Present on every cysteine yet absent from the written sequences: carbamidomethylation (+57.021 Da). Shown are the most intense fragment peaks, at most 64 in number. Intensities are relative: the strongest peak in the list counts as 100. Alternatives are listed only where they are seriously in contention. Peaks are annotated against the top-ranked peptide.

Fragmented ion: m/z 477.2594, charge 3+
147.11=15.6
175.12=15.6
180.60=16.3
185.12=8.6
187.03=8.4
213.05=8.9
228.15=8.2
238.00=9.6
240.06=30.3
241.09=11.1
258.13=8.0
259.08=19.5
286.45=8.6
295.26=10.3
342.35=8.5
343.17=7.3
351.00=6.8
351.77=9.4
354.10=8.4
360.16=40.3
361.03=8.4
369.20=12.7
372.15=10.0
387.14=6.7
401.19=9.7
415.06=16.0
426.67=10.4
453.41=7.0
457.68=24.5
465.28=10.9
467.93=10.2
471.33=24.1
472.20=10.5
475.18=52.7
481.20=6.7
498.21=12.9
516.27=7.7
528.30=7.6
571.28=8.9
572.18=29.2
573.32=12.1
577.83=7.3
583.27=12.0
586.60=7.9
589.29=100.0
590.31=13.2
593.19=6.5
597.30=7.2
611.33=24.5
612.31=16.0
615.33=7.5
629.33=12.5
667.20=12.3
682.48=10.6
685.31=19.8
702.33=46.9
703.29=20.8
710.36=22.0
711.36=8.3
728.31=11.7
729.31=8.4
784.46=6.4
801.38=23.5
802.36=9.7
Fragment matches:
mz,ion
175.12,y1+ +R
360.16,y3+ +GK
180.60,y3++
475.18,y4+ +D
589.29,y5+ +N
295.26,y5++
702.33,y6+ +L
351.77,y6++
801.38,y7+ +V
401.19,y7++
457.68,y8++ +I
258.13,b2+ +EK
387.14,b3+ +E
516.27,b4+ +E
629.33,b5+ +I
728.31,b6+ +V
571.28,y5-H2O+
572.18,y5-NH3+
685.31,y6-NH3+
784.46,y7-NH3+
577.83,y10-H2O++
240.06,b2-H2O+
498.21,b4-H2O+
710.36,b6-H2O+
471.33,prec-H2O+++
361.03,y3+ isotope
573.32,y5-NH3+ isotope
590.31,y5+ isotope
703.29,y6+ isotope
711.36,b6-H2O+ isotope
802.36,y7+ isotope
Best match: EKEEIVLNDGKR (prob. 99%)
PTMs: none
Chemical formula: C60H104N18O22
Monoisotopic mass: 1428.7573 Da
Precursor error: -0.6 ppm
Cleavages seen: 9 of 11
Protein: Copper amine oxidase domain protein (HMPREF0389_01546, D6GTV7)
Residues: 510-521
Protein's organism: Filifactor alocis
Measured neutral mass: 1428.756 Da

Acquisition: The sample material stems from Filifactor alocis. Sample conditions: material: cells; medium: fastidious anaerobe agar; time: 3 days; extract: tryptic digest (PreOmics iST). Digested with trypsin. Fragmentation was carried out by HCD, with Orbitrap Fusion as the instrument. Fragment m/z values are accurate only to about 0.5.